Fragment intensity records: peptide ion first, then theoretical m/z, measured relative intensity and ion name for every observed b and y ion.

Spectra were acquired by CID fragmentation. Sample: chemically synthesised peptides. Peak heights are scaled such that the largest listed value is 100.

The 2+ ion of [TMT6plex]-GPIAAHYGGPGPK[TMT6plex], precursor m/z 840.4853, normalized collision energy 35
picco 287.192: 7 <b1>
picco 371.226: 1 <y6 2+>
picco 376.276: 25 <y1>
picco 384.244: 3 <b2>
picco 388.734: 2 <b6 2+>
picco 452.758: 1 <y7 2+>
picco 470.266: 5 <b7 2+>
picco 473.328: 35 <y2>
picco 497.328: 28 <b3>
picco 498.777: 8 <b8 2+>
picco 521.288: 5 <y8 2+>
picco 527.288: 1 <b9 2+>
picco 530.350: 9 <y3>
picco 556.806: 1 <y9 2+>
picco 568.366: 60 <b4>
picco 575.814: 1 <b10 2+>
picco 592.325: 7 <y10 2+>
picco 604.325: 8 <b11 2+>
picco 627.403: 59 <y4>
picco 639.403: 61 <b5>
picco 648.867: 8 <y11 2+>
picco 652.851: 19 <b12 2+>
picco 684.424: 39 <y5>
picco 697.393: 23 <y12 2+>
picco 741.446: 93 <y6>
picco 776.462: 100 <b6>
picco 904.509: 68 <y7>
picco 939.525: 38 <b7>
picco 996.546: 21 <b8>
picco 1041.568: 51 <y8>
picco 1053.568: 40 <b9>
picco 1112.605: 38 <y9>
picco 1150.621: 5 <b10>
picco 1183.642: 20 <y10>
picco 1207.642: 14 <b11>
picco 1296.726: 1 <y11>
picco 1304.695: 14 <b12>
picco 1393.779: 12 <y12>

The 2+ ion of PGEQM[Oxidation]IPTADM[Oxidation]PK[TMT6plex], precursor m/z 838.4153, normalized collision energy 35
picco 284.124: 4 <b3>
picco 376.276: 4 <y1>
picco 412.183: 7 <b4>
picco 473.328: 11 <y2>
picco 502.768: 2 <y7 2+>
picco 559.218: 7 <b5>
picco 620.364: 19 <y3>
picco 672.302: 29 <b6>
picco 735.391: 6 <y4>
picco 806.428: 100 <y5>
picco 870.403: 1 <b8>
picco 907.476: 2 <y6>
picco 941.440: 11 <b9>
picco 1004.528: 76 <y7>
picco 1056.467: 17 <b10>
picco 1117.612: 6 <y8>
picco 1203.502: 2 <b11>
picco 1264.648: 2 <y9>

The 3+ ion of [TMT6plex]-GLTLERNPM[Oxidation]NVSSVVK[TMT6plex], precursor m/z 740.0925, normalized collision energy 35
picco 376.276: 50 <y1>
picco 475.344: 100 <y2>
picco 507.301: 50 <b7 2+>
picco 661.445: 50 <y4>
picco 686.366: 50 <b10 2+>
picco 748.477: 100 <y5>

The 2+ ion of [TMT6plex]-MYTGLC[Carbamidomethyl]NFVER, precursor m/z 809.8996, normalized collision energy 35
picco 304.162: 3 <y2>
picco 332.674: 2 <y5 2+>
picco 361.211: 48 <b1>
picco 403.230: 4 <y3>
picco 469.232: 2 <y7 2+>
picco 497.742: 2 <y8 2+>
picco 524.274: 44 <b2>
picco 548.266: 4 <y9 2+>
picco 550.298: 11 <y4>
picco 625.322: 30 <b3>
picco 664.341: 21 <y5>
picco 682.343: 32 <b4>
picco 795.427: 45 <b5>
picco 824.372: 20 <y6>
picco 937.456: 15 <y7>
picco 955.458: 22 <b6>
picco 994.477: 55 <y8>
picco 1069.501: 30 <b7>
picco 1095.525: 71 <y9>
picco 1216.569: 31 <b8>
picco 1258.589: 100 <y10>
picco 1315.638: 29 <b9>
picco 1444.680: 56 <b10>

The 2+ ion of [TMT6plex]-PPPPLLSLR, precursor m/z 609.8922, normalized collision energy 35
picco 175.119: 3 <y1>
picco 288.203: 2 <y2>
picco 327.223: 4 <b1>
picco 375.235: 2 <y3>
picco 398.258: 4 <y7 2+>
picco 424.276: 2 <b2>
picco 446.784: 3 <y8 2+>
picco 488.319: 2 <y4>
picco 698.456: 5 <y6>
picco 731.465: 28 <b5>
picco 795.509: 23 <y7>
picco 844.549: 24 <b6>
picco 892.561: 100 <y8>
picco 931.581: 16 <b7>
picco 1044.666: 18 <b8>

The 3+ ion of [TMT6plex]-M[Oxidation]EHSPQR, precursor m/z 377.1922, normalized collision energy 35
picco 175.119: 7 <y1>
picco 200.619: 10 <y3 2+>
picco 244.135: 10 <y4 2+>
picco 303.178: 2 <y2>
picco 312.664: 10 <y5 2+>
picco 322.157: 59 <b3 2+>
picco 365.673: 100 <b4 2+>
picco 400.230: 78 <y3>
picco 478.229: 10 <b6 2+>
picco 487.262: 56 <y4>
picco 506.248: 7 <b2>
picco 643.307: 5 <b3>

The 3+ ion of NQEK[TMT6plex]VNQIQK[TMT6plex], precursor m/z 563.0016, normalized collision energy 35
picco 243.109: 9 <b2>
picco 252.671: 2 <y2 2+>
picco 309.213: 3 <y3 2+>
picco 365.208: 13 <b4 2+>
picco 372.151: 3 <b3>
picco 373.242: 5 <y4 2+>
picco 376.276: 32 <y1>
picco 414.742: 17 <b5 2+>
picco 430.264: 12 <y5 2+>
picco 471.764: 9 <b6 2+>
picco 479.798: 3 <y6 2+>
picco 504.334: 100 <y2>
picco 535.793: 54 <b7 2+>
picco 592.335: 51 <b8 2+>
picco 617.418: 42 <y3>
picco 656.365: 14 <b9 2+>
picco 658.427: 8 <y7 2+>
picco 722.948: 19 <y8 2+>
picco 729.409: 7 <b4>
picco 745.477: 12 <y4>
picco 828.478: 13 <b5>
picco 859.520: 14 <y5>
picco 942.521: 4 <b6>
picco 958.588: 2 <y6>
picco 1070.579: 1 <b7>

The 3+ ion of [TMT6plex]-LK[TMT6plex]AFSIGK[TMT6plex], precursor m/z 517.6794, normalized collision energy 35
picco 188.642: 2 <y1 2+>
picco 317.210: 2 <y4 2+>
picco 343.254: 11 <b1>
picco 350.760: 26 <b2 2+>
picco 376.276: 12 <y1>
picco 386.278: 36 <b3 2+>
picco 433.297: 59 <y2>
picco 459.812: 100 <b4 2+>
picco 503.328: 67 <b5 2+>
picco 546.381: 44 <y3>
picco 559.871: 38 <b6 2+>
picco 588.381: 17 <b7 2+>
picco 604.892: 30 <y7 2+>
picco 633.413: 59 <y4>
picco 700.512: 5 <b2>
picco 771.549: 2 <b3>
picco 780.482: 20 <y5>
picco 851.519: 12 <y6>
picco 918.618: 2 <b4>
picco 1005.650: 2 <b5>
picco 1118.734: 2 <b6>
picco 1175.755: 2 <b7>

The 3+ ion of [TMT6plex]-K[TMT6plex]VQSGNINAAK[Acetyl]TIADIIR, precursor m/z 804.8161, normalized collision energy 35
picco 288.203: 2 <y2>
picco 294.218: 2 <b1 2+>
picco 343.752: 8 <b2 2+>
picco 401.287: 28 <y3>
picco 407.781: 7 <b3 2+>
picco 451.297: 2 <b4 2+>
picco 479.808: 5 <b5 2+>
picco 486.298: 3 <y8 2+>
picco 516.314: 12 <y4>
picco 521.816: 5 <y9 2+>
picco 536.829: 67 <b6 2+>
picco 587.428: 27 <b1>
picco 593.371: 37 <b7 2+>
picco 614.356: 2 <y11 2+>
picco 650.393: 100 <b8 2+>
picco 670.898: 1 <y12 2+>
picco 685.911: 58 <b9 2+>
picco 686.497: 46 <b2>
picco 700.435: 28 <y6>
picco 721.430: 62 <b10 2+>
picco 727.920: 3 <y13 2+>
picco 756.431: 11 <y14 2+>
picco 799.947: 2 <y15 2+>
picco 801.483: 3 <y7>
picco 806.483: 4 <b11 2+>
picco 814.555: 6 <b3>
picco 857.007: 29 <b12 2+>
picco 901.587: 3 <b4>
picco 913.510: 6 <y17 2+>
picco 949.067: 14 <b14 2+>
picco 958.609: 4 <b5>
picco 971.588: 44 <y8>
picco 1006.581: 43 <b15 2+>
picco 1042.625: 43 <y9>
picco 1063.123: 11 <b16 2+>
picco 1072.651: 11 <b6>
picco 1113.663: 24 <y10>
picco 1119.665: 13 <b17 2+>
picco 1185.736: 10 <b7>
picco 1227.706: 25 <y11>
picco 1299.779: 4 <b8>
picco 1340.790: 2 <y12>
picco 1370.816: 4 <b9>
picco 1441.853: 8 <b10>
picco 1454.833: 5 <y13>
picco 1511.854: 2 <y14>
picco 1598.886: 1 <y15>
picco 1611.958: 1 <b11>

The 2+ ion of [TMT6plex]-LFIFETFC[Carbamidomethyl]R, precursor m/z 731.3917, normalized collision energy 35
picco 335.150: 4 <y2>
picco 343.254: 61 <b1>
picco 482.218: 11 <y3>
picco 486.734: 1 <y7 2+>
picco 490.323: 69 <b2>
picco 583.266: 88 <y4>
picco 603.407: 63 <b3>
picco 712.308: 22 <y5>
picco 750.475: 28 <b4>
picco 859.377: 64 <y6>
picco 879.518: 86 <b5>
picco 972.461: 46 <y7>
picco 980.565: 27 <b6>
picco 1119.529: 100 <y8>
picco 1127.634: 15 <b7>
picco 1287.665: 17 <b8>